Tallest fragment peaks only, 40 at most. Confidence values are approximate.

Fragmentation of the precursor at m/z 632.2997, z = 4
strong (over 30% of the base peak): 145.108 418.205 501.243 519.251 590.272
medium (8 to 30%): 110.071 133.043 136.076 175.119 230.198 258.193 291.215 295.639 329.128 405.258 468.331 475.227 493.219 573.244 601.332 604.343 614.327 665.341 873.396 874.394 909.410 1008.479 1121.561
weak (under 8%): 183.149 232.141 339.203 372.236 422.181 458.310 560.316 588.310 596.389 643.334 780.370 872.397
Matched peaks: immonium H (110.07); immonium C(cam) (133.04); immonium Y (136.08); tag ion (145.11); y1 (175.12); a1 (230.20); b1 (258.19); y5^2 (295.64); int C[Carbamidomethyl]PA (329.13); int PLQ (339.20); y3 (422.18); b3 (468.33); y4 (493.22); y5-NH3 (573.24); y5 (590.27); b4 (596.39); b10^2 (643.33)
Putative peptide: [iTRAQ4plex]-IPLQC[Carbamidomethyl]PAHSHYTNC[Carbamidomethyl]LPAC[Carbamidomethyl]SR
Chance of being right: 0.90
Other candidates: n/a
Mods: an iTRAQ 4-plex tag on the N-terminus, carbamidomethylation on C5, carbamidomethylation on C14 and carbamidomethylation on C18; Chemical formula: C104[13C]3H168N33[15N]O31S3; Error: -6.0 ppm; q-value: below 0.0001; Measured neutral mass: 2525.170 Da; Order not shown by the fragments: P2-L3, C5-H10, Y11-L15, C18-S19

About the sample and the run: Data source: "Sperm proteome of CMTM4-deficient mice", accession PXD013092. The origin of the sample is Mus musculus. Sample conditions: material: sperm; itraq mix: Cmtm4 knockout and wild type. Peptides were produced with trypsin as the protease. Tandem mass spectra were obtained on Q Exactive.